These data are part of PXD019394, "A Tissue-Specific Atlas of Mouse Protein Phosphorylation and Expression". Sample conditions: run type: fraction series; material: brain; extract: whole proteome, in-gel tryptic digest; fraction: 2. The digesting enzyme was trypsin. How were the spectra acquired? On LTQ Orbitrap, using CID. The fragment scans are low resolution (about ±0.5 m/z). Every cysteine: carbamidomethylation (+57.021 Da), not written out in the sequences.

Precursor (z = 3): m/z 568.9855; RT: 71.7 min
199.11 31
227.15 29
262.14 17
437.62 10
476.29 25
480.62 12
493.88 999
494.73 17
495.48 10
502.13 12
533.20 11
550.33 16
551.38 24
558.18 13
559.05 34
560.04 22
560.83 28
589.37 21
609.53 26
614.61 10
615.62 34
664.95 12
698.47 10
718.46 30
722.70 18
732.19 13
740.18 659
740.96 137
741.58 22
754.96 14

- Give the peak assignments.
  - b2, 227.15
- y4, 476.29
- y12 3+, 493.88
- b9 2+, 559.05
- y5, 589.37
- b10 2+, 615.62
- y6, 718.46
- y12 2+, 740.18

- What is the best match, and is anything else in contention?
  LLPWLHNIELVDSR
Estimated probability: 99%

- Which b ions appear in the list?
  b2, b9 and b10.

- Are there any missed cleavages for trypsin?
  The peptide contains none.